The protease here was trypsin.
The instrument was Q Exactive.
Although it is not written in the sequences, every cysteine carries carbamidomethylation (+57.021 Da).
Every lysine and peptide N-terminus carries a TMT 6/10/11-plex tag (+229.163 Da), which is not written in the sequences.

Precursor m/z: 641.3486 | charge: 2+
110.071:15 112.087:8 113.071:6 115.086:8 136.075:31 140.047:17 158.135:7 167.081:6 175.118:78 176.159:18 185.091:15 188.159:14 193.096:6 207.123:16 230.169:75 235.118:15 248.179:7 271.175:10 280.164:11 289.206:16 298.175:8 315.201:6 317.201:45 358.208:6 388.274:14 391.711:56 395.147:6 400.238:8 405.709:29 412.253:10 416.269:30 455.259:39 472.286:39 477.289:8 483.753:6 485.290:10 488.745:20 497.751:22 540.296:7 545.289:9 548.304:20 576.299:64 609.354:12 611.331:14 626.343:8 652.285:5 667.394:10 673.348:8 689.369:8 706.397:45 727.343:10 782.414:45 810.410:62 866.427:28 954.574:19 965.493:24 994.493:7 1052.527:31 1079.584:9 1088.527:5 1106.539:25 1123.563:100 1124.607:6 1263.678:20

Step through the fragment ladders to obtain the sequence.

The neutral mass of the precursor (m/z 641.3486, 2+) is 1280.683 Da.

Starting from water plus a proton (19.018), the y series reads from the C-terminus:
y1 175.118: +156.100 = R
y? 472.286: +297.168 = an unread stretch
y? 706.397: +234.111 = maybe A + Y, or F + S, or H + P; order not shown
y? 866.427: +160.030 = C(+57.02)
y? 965.493: +99.066 = V
Beyond the last y ion, up to the whole peptide (MH+): 316.20 = S with the terminal +229.16

Start at 1.007 (a proton) and follow the b series from the N-terminus:
b1 317.201: +316.194 = S with the terminal +229.16
b2 416.269: +99.068 = V
b3 576.299: +160.030 = C(+57.02)
b4 673.348: +97.049 = P
b5 810.410: +137.062 = H
b7 994.493: +184.083 = maybe P + S; order not shown
How far from the last b ion to MH+ minus water? 269.19 = maybe L/I + R; order not shown

Joining the ladders at b 994.493 and y 175.118: 113.09 = L/I

So far the sequence reads SVCPH{184.083}LR, with masses in place of the unread parts. L stands for leucine or isoleucine, which have the same mass.

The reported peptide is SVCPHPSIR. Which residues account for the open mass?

184.083: PS, 184.085 by calculation
Whole peptide: calculated 1280.686 Da, measured 1280.683.

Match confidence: very high
Identified fragments:
ion	m/z
immonium H	110.071
immonium R-NH3	112.087
internal-PS-H2O	167.081
y1	175.118
internal-PS	185.091
internal-PH-CO	207.123
tag ion	230.169
internal-PH	235.118
y2-NH3	271.175
internal-PSI-H2O	280.164
a1	289.206
internal-PSI	298.175
b1	317.201
y3-NH3	358.208
a2	388.274
internal-CPH	395.147
b5++	405.709
b2	416.269
y4-NH3	455.259
y4	472.286
b7-H2O++	488.745
b7++	497.751
b8-H2O++	545.289
a3	548.304
b3	576.299
b4	673.348
y6-NH3	689.369
y6	706.397
a5	782.414
b5	810.410
y7	866.427
y8	965.493
b7	994.493